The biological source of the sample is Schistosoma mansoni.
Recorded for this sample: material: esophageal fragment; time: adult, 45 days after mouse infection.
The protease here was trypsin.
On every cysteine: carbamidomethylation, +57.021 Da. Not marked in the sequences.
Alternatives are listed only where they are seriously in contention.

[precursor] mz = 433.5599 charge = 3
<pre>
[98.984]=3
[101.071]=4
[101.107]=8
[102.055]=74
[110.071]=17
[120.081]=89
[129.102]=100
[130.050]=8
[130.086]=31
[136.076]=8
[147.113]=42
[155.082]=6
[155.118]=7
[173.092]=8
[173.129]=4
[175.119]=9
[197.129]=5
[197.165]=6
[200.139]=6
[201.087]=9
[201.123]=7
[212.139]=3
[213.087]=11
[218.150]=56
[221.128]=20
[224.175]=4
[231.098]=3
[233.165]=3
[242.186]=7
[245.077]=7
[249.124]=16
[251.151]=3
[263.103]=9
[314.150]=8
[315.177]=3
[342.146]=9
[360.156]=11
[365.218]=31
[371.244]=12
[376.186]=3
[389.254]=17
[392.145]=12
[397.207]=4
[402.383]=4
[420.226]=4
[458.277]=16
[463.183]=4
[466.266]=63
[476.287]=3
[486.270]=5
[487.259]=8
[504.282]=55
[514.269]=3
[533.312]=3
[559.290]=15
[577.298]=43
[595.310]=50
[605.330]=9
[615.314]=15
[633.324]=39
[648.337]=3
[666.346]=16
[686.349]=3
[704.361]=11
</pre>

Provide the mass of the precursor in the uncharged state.
1297.658 Da, which is the difference m/z − 1.00728 multiplied by 3.

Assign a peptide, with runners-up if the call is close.
  KLFDEAETFAK 99%

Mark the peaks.
129.102 -> y1-H2O; 120.081 -> imm. F; 102.055 -> imm. E; 466.266 -> y4; 218.150 -> y2; 504.282 -> b4; 595.310 -> y5; 577.298 -> y5-H2O; 147.113 -> y1; 633.324 -> b5; 365.218 -> y3; 130.086 -> y1-NH3; 221.128 -> internal TF-CO; 389.254 -> b3; 666.346 -> y6; 249.124 -> internal TF; 615.314 -> b5-H2O; 392.145 -> internal FDE; 371.244 -> b3-H2O; 213.087 -> internal ET-H2O; 704.361 -> b6; 201.087 -> internal EA; 605.330 -> a5; 263.103 -> internal FD; 487.259 -> b4-NH3; 173.092 -> internal EA-CO; 101.107 -> a1; 201.123 -> y2-NH3; 245.077 -> internal DE; 242.186 -> b2; 200.139 -> y2-H2O; 486.270 -> b4-H2O; 463.183 -> internal FDEA; 224.175 -> b2-H2O; 686.349 -> b6-H2O; 376.186 -> internal LFD; 648.337 -> y6-H2O; 476.287 -> a4; 231.098 -> internal ET